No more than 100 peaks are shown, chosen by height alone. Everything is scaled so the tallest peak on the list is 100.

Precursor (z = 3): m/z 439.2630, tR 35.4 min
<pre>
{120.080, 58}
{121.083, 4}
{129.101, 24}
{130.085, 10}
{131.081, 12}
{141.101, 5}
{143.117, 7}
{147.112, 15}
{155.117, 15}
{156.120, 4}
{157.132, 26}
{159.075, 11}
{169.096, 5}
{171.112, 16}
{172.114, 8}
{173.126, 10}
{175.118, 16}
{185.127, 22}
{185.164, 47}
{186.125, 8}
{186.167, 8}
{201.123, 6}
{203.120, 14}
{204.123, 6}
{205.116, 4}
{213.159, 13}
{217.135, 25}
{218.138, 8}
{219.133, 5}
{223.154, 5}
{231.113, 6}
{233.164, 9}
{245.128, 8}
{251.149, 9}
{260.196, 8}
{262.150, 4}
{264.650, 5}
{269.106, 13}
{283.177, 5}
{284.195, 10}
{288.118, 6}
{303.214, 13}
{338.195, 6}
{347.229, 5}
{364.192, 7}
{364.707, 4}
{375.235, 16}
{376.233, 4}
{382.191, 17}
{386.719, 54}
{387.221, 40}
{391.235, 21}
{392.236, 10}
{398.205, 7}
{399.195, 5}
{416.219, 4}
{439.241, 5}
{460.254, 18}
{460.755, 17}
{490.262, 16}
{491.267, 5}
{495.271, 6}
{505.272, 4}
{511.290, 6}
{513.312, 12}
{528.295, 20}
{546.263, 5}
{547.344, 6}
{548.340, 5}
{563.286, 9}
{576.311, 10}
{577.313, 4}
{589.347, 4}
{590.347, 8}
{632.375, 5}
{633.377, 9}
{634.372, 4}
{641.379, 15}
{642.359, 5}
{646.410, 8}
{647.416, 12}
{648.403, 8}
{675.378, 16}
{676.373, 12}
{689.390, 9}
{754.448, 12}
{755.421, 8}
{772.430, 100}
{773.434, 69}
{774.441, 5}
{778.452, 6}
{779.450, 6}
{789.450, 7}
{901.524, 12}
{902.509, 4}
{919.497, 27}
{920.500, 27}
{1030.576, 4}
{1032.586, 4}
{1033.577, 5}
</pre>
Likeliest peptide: IVALFPK[Carbamidomethyl]DISR
Probability: 0.90
Mods: carbamidomethylation on K7; Formula: C61H102N16O16; Calculated mass: 1314.7660 Da; Mass error: +0.9 ppm; Share of listed intensity explained: 47%; Bond coverage: 9 of 10; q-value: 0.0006; Protein match: Glycogen phosphorylase, liver form (Pygl, Q9ET01); Position in protein: 415-425; Measured neutral mass: 1314.767 Da
Matched peaks: immonium F = 120.080, immonium F M+1 = 121.083, y1 = 175.118, a2 = 185.164, a2 M+1 = 186.167, b2 = 213.159, y2 = 262.150, b3 = 284.195, y5^2+ = 338.195, y3 = 375.235, y6^2+ = 386.719, y6^2+ M+1 = 387.221, int PK[Carbamidomethyl]D = 398.205, y7^2+ = 460.254, y7^2+ M+1 = 460.755, y4 = 490.262, y4 M+1 = 491.267, int PK[Carbamidomethyl]DI = 511.290, y5 = 675.378, y6 = 772.430, y6 M+1 = 773.434, y6 M+2 = 774.441, y7 = 919.497, y7 M+1 = 920.500, y8 = 1032.586

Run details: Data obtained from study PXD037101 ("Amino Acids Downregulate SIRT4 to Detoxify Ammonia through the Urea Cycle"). The sample was taken from Mus musculus. The sample: material: liver; extract: carbamyl-lysine peptide immunoenrichment. The protein sample was treated with trypsin for digestion. Acquisition: HCD on Orbitrap Fusion Lumos.